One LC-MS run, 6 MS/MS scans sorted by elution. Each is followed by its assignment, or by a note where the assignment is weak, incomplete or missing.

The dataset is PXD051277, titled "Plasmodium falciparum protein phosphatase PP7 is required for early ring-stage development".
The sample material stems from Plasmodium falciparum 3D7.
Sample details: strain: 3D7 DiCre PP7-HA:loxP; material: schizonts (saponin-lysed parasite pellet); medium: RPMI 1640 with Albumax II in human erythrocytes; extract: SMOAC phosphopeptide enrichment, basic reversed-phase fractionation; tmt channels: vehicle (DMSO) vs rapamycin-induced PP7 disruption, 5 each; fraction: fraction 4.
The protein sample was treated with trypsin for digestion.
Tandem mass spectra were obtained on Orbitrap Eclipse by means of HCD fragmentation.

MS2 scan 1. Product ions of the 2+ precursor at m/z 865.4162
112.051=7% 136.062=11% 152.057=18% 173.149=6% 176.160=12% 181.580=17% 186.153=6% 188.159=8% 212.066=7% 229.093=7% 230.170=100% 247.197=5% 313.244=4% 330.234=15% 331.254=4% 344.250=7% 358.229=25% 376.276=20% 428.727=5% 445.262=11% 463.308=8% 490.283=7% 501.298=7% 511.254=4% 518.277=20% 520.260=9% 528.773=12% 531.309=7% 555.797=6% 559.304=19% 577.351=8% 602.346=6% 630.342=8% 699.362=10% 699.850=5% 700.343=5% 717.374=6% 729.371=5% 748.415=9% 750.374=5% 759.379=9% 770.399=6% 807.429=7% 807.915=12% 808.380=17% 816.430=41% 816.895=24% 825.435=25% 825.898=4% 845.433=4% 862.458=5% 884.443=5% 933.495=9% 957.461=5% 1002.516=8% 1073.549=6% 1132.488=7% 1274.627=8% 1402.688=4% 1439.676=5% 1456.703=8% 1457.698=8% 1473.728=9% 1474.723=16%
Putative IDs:
- [+229.1629]-QSNAS[+79.9663]ANGNNSK[+229.1629] (secure, 99%)
Peak assignments:
112.051=7%(unassigned) 136.062=11%(unassigned) 152.057=18%(unassigned) 173.149=6%(unassigned) 176.160=12%(unassigned) 181.580=17%(unassigned) 186.153=6%(unassigned) 188.159=8%(unassigned) 212.066=7%(unassigned) 229.093=7%(unassigned) 230.170=100%(whole tag) 247.197=5%(unassigned) 313.244=4%(unassigned) 330.234=15%(a1) 331.254=4%(unassigned) 344.250=7%(unassigned) 358.229=25%(b1) 376.276=20%(y1) 428.727=5%(unassigned) 445.262=11%(b2) 463.308=8%(y2) 490.283=7%(unassigned) 501.298=7%(unassigned) 511.254=4%(unassigned) 518.277=20%(unassigned) 520.260=9%(unassigned) 528.773=12%(unassigned) 531.309=7%(a3) 555.797=6%(unassigned) 559.304=19%(b3) 577.351=8%(y3) 602.346=6%(a4) 630.342=8%(b4) 699.362=10%(b5-98) 699.850=5%(unassigned) 700.343=5%(unassigned) 717.374=6%(unassigned) 729.371=5%(unassigned) 748.415=9%(y5) 750.374=5%(unassigned) 759.379=9%(unassigned) 770.399=6%(b6-98) 807.429=7%(unassigned) 807.915=12%(unassigned) 808.380=17%(unassigned) 816.430=41%(prec-98^2+) 816.895=24%(unassigned) 825.435=25%(unassigned) 825.898=4%(unassigned) 845.433=4%(y6-17) 862.458=5%(y6) 884.443=5%(b7-98) 933.495=9%(y7) 957.461=5%(unassigned) 1002.516=8%(y8-98) 1073.549=6%(y9-98) 1132.488=7%(unassigned) 1274.627=8%(y11-98) 1402.688=4%(unassigned) 1439.676=5%(unassigned) 1456.703=8%(unassigned) 1457.698=8%(unassigned) 1473.728=9%(unassigned) 1474.723=16%(unassigned)

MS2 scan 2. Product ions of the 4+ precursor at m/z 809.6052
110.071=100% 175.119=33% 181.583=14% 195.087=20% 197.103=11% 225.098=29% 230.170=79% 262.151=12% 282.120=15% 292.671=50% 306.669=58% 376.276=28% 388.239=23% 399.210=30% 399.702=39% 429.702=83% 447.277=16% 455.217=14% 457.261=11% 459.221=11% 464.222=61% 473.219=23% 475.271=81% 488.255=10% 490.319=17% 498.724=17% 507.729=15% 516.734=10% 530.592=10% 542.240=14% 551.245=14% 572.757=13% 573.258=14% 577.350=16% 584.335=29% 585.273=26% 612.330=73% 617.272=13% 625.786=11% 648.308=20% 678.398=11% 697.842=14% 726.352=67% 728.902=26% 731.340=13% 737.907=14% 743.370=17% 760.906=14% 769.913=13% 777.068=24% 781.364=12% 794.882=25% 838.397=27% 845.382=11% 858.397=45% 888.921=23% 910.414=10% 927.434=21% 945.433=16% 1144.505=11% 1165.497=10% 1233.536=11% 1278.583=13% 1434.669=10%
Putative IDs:
- [+229.1629]-GTSHMDSSSNQTSHGVIS[+79.9663]ADEGRGEHSR (secure, 99%)
Peak assignments:
110.071=100%(immonium H) 175.119=33%(y1) 181.583=14%(unassigned) 195.087=20%(internal HG) 197.103=11%(internal SH-28) 225.098=29%(internal SH) 230.170=79%(whole tag) 262.151=12%(y2) 282.120=15%(internal SHG) 292.671=50%(unassigned) 306.669=58%(b4^2+) 376.276=28%(unassigned) 388.239=23%(b2) 399.210=30%(y3) 399.702=39%(y7^2+) 429.702=83%(b6^2+) 447.277=16%(a3) 455.217=14%(y8-18^2+) 457.261=11%(b3-18) 459.221=11%(unassigned) 464.222=61%(y8^2+) 473.219=23%(b7^2+) 475.271=81%(b3) 488.255=10%(unassigned) 490.319=17%(unassigned) 498.724=17%(unassigned) 507.729=15%(b8-18^2+) 516.734=10%(b8^2+) 530.592=10%(unassigned) 542.240=14%(unassigned) 551.245=14%(b9-18^2+) 572.757=13%(unassigned) 573.258=14%(unassigned) 577.350=16%(unassigned) 584.335=29%(a4) 585.273=26%(y5) 612.330=73%(b4) 617.272=13%(b10^2+) 625.786=11%(unassigned) 648.308=20%(y12-98^2+) 678.398=11%(unassigned) 697.842=14%(y13-98^2+) 726.352=67%(y14-98^2+) 728.902=26%(unassigned) 731.340=13%(unassigned) 737.907=14%(unassigned) 743.370=17%(b5) 760.906=14%(unassigned) 769.913=13%(unassigned) 777.068=24%(unassigned) 781.364=12%(y7-17) 794.882=25%(y15-98^2+) 838.397=27%(y16-98^2+) 845.382=11%(unassigned) 858.397=45%(b6) 888.921=23%(y17-98^2+) 910.414=10%(y8-17) 927.434=21%(y8) 945.433=16%(b7) 1144.505=11%(unassigned) 1165.497=10%(unassigned) 1233.536=11%(b10) 1278.583=13%(unassigned) 1434.669=10%(unassigned)

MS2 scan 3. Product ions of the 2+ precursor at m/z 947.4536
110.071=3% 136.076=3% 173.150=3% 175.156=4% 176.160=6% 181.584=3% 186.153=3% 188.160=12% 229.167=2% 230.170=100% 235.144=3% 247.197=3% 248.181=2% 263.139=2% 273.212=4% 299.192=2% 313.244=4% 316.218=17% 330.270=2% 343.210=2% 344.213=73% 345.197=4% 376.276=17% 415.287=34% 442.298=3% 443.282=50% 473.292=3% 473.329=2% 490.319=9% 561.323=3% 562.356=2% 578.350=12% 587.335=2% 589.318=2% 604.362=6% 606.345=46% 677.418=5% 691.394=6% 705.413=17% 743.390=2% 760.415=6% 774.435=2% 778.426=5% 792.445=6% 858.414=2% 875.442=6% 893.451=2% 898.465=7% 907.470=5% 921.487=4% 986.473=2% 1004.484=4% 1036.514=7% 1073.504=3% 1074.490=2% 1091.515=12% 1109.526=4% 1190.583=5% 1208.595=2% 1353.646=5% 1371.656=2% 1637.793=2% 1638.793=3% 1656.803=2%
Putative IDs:
- [+229.1629]-NVYVSEDS[+79.9663]SNNK[+229.1629] (probable, 95%)
Peak assignments:
110.071=3%(unassigned) 136.076=3%(immonium Y) 173.150=3%(unassigned) 175.156=4%(unassigned) 176.160=6%(unassigned) 181.584=3%(unassigned) 186.153=3%(unassigned) 188.160=12%(unassigned) 229.167=2%(unassigned) 230.170=100%(whole tag) 235.144=3%(internal VY-28) 247.197=3%(unassigned) 248.181=2%(unassigned) 263.139=2%(internal VY) 273.212=4%(unassigned) 299.192=2%(unassigned) 313.244=4%(unassigned) 316.218=17%(a1) 330.270=2%(unassigned) 343.210=2%(unassigned) 344.213=73%(b1) 345.197=4%(unassigned) 376.276=17%(y1) 415.287=34%(a2) 442.298=3%(unassigned) 443.282=50%(b2) 473.292=3%(y2-17) 473.329=2%(unassigned) 490.319=9%(y2) 561.323=3%(unassigned) 562.356=2%(unassigned) 578.350=12%(a3) 587.335=2%(y3-17) 589.318=2%(b3-17) 604.362=6%(y3) 606.345=46%(b3) 677.418=5%(a4) 691.394=6%(y4) 705.413=17%(b4) 743.390=2%(unassigned) 760.415=6%(y5-98) 774.435=2%(b5-18) 778.426=5%(unassigned) 792.445=6%(b5) 858.414=2%(unassigned) 875.442=6%(y6-98) 893.451=2%(unassigned) 898.465=7%(prec-98^2+) 907.470=5%(unassigned) 921.487=4%(b6) 986.473=2%(unassigned) 1004.484=4%(y7-98) 1036.514=7%(b7) 1073.504=3%(unassigned) 1074.490=2%(unassigned) 1091.515=12%(y8-98) 1109.526=4%(unassigned) 1190.583=5%(y9-98) 1208.595=2%(unassigned) 1353.646=5%(y10-98) 1371.656=2%(unassigned) 1637.793=2%(unassigned) 1638.793=3%(unassigned) 1656.803=2%(unassigned)

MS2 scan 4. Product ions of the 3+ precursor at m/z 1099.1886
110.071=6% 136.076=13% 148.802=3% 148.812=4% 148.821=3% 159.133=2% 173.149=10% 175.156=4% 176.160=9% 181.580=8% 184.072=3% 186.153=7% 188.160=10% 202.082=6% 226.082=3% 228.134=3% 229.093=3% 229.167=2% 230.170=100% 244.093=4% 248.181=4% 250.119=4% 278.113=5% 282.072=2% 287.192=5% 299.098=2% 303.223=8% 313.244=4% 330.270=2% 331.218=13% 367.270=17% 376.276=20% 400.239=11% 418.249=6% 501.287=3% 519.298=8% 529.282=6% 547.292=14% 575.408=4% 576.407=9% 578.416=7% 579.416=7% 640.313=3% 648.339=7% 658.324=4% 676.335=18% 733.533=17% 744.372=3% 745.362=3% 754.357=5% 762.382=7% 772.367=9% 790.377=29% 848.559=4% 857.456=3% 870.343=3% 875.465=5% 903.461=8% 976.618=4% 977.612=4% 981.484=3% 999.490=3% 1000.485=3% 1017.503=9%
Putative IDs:
- [+229.1629]-TSEENINY[+79.9663]NSNNSNENSVQDK[+229.1629]K[+229.1629] (outside chance, 25%)
- [+229.1629]-TSEENINYNSNNSNENS[+79.9663]VQDK[+229.1629]K[+229.1629] (outside chance, 25%)
- [+229.1629]-TSEENINYNSNNS[+79.9663]NENSVQDK[+229.1629]K[+229.1629] (outside chance, 20%)
- [+229.1629]-TSEENINYNS[+79.9663]NNSNENSVQDK[+229.1629]K[+229.1629] (outside chance, 20%)
Peak assignments, assuming the first:
110.071=6%(unassigned) 136.076=13%(immonium Y) 148.802=3%(unassigned) 148.812=4%(unassigned) 148.821=3%(unassigned) 159.133=2%(unassigned) 173.149=10%(unassigned) 175.156=4%(unassigned) 176.160=9%(unassigned) 181.580=8%(unassigned) 184.072=3%(internal NS-18) 186.153=7%(unassigned) 188.160=10%(unassigned) 202.082=6%(internal NS) 226.082=3%(internal EN-18) 228.134=3%(internal NI) 229.093=3%(internal NN) 229.167=2%(unassigned) 230.170=100%(whole tag) 244.093=4%(internal EN) 248.181=4%(unassigned) 250.119=4%(unassigned) 278.113=5%(unassigned) 282.072=2%(unassigned) 287.192=5%(unassigned) 299.098=2%(unassigned) 303.223=8%(a1) 313.244=4%(unassigned) 330.270=2%(unassigned) 331.218=13%(b1) 367.270=17%(y2^2+) 376.276=20%(y1) 400.239=11%(b2-18) 418.249=6%(b2) 501.287=3%(unassigned) 519.298=8%(a3) 529.282=6%(b3-18) 547.292=14%(b3) 575.408=4%(unassigned) 576.407=9%(unassigned) 578.416=7%(unassigned) 579.416=7%(unassigned) 640.313=3%(unassigned) 648.339=7%(a4) 658.324=4%(b4-18) 676.335=18%(b4) 733.533=17%(y2) 744.372=3%(unassigned) 745.362=3%(unassigned) 754.357=5%(unassigned) 762.382=7%(a5) 772.367=9%(b5-18) 790.377=29%(b5) 848.559=4%(y3) 857.456=3%(unassigned) 870.343=3%(unassigned) 875.465=5%(a6) 903.461=8%(b6) 976.618=4%(y4) 977.612=4%(unassigned) 981.484=3%(unassigned) 999.490=3%(b7-18) 1000.485=3%(b7-17) 1017.503=9%(b7)

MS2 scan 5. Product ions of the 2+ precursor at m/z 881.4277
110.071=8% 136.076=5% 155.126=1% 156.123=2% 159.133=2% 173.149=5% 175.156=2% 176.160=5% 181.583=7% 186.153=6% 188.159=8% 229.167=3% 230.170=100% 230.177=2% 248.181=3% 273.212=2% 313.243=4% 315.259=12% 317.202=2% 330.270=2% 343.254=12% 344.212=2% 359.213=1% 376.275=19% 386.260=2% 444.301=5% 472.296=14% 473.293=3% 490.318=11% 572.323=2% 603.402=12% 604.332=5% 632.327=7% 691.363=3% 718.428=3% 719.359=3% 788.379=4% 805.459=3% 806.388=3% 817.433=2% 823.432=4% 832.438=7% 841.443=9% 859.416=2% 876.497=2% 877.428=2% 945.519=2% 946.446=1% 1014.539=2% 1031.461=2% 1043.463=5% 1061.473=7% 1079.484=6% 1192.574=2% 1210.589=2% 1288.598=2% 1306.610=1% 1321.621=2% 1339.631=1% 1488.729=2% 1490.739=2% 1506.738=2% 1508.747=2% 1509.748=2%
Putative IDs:
- [+229.1629]-LEC[+57.0215]SS[+79.9663]ASDINK[+229.1629] (probable, 85%)
- [+229.1629]-LEC[+57.0215]SSAS[+79.9663]DINK[+229.1629] (outside chance, 15%)
Peak assignments, assuming the first:
110.071=8%(unassigned) 136.076=5%(unassigned) 155.126=1%(unassigned) 156.123=2%(unassigned) 159.133=2%(unassigned) 173.149=5%(unassigned) 175.156=2%(unassigned) 176.160=5%(unassigned) 181.583=7%(unassigned) 186.153=6%(unassigned) 188.159=8%(unassigned) 229.167=3%(unassigned) 230.170=100%(whole tag) 230.177=2%(unassigned) 248.181=3%(unassigned) 273.212=2%(unassigned) 313.243=4%(unassigned) 315.259=12%(a1) 317.202=2%(unassigned) 330.270=2%(unassigned) 343.254=12%(b1) 344.212=2%(unassigned) 359.213=1%(unassigned) 376.275=19%(y1) 386.260=2%(unassigned) 444.301=5%(a2) 472.296=14%(b2) 473.293=3%(y2-17) 490.318=11%(y2) 572.323=2%(unassigned) 603.402=12%(y3) 604.332=5%(a3) 632.327=7%(b3) 691.363=3%(a4) 718.428=3%(y4) 719.359=3%(b4) 788.379=4%(b5-98) 805.459=3%(y5) 806.388=3%(unassigned) 817.433=2%(unassigned) 823.432=4%(unassigned) 832.438=7%(prec-98^2+) 841.443=9%(unassigned) 859.416=2%(b6-98) 876.497=2%(y6) 877.428=2%(unassigned) 945.519=2%(y7-98) 946.446=1%(b7-98) 1014.539=2%(unassigned) 1031.461=2%(unassigned) 1043.463=5%(unassigned) 1061.473=7%(b8-98) 1079.484=6%(unassigned) 1192.574=2%(y9-98) 1210.589=2%(unassigned) 1288.598=2%(b10-98) 1306.610=1%(unassigned) 1321.621=2%(y10-98) 1339.631=1%(unassigned) 1488.729=2%(unassigned) 1490.739=2%(unassigned) 1506.738=2%(unassigned) 1508.747=2%(unassigned) 1509.748=2%(unassigned)

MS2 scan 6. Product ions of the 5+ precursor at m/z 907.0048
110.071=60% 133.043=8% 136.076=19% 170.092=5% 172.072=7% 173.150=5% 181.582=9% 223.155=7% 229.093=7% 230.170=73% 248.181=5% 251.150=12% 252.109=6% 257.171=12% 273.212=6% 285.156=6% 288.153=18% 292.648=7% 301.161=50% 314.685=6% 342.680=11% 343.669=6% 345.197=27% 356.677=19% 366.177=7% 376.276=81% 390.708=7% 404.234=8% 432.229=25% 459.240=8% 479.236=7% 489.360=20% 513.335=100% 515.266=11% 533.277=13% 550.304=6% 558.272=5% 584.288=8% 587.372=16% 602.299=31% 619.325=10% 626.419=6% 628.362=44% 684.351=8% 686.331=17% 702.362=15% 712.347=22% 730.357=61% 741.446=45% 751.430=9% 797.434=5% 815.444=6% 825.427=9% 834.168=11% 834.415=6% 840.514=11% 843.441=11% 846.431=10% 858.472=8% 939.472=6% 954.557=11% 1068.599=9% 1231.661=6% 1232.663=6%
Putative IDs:
- [+229.1629]-DSTS[+79.9663]QLNGC[+57.0215]DNTEDIHLNNHYTADQM[+15.9949]YNNVIDHK[+229.1629] (probable, 85%)
- something else (outside chance, 15%)
Peak assignments:
110.071=60%(immonium H) 133.043=8%(immonium C(cam)) 136.076=19%(immonium Y) 170.092=5%(unassigned) 172.072=7%(internal NG) 173.150=5%(unassigned) 181.582=9%(unassigned) 223.155=7%(internal IH-28) 229.093=7%(internal NN) 230.170=73%(whole tag) 248.181=5%(unassigned) 251.150=12%(internal IH) 252.109=6%(internal NH) 257.171=12%(y2^2+) 273.212=6%(unassigned) 285.156=6%(internal LNG) 288.153=18%(unassigned) 292.648=7%(unassigned) 301.161=50%(unassigned) 314.685=6%(y3^2+) 342.680=11%(unassigned) 343.669=6%(unassigned) 345.197=27%(b1) 356.677=19%(unassigned) 366.177=7%(internal DIH) 376.276=81%(y1) 390.708=7%(unassigned) 404.234=8%(a2) 432.229=25%(b2) 459.240=8%(unassigned) 479.236=7%(internal HLNN) 489.360=20%(unassigned) 513.335=100%(y2) 515.266=11%(b3-18) 533.277=13%(b3) 550.304=6%(unassigned) 558.272=5%(unassigned) 584.288=8%(unassigned) 587.372=16%(unassigned) 602.299=31%(b4-98) 619.325=10%(unassigned) 626.419=6%(unassigned) 628.362=44%(y3) 684.351=8%(unassigned) 686.331=17%(unassigned) 702.362=15%(unassigned) 712.347=22%(unassigned) 730.357=61%(b5-98) 741.446=45%(y4) 751.430=9%(unassigned) 797.434=5%(unassigned) 815.444=6%(unassigned) 825.427=9%(unassigned) 834.168=11%(unassigned) 834.415=6%(unassigned) 840.514=11%(y5) 843.441=11%(b6-98) 846.431=10%(unassigned) 858.472=8%(unassigned) 939.472=6%(unassigned) 954.557=11%(y6) 1068.599=9%(y7) 1231.661=6%(y8) 1232.663=6%(y8 M+1)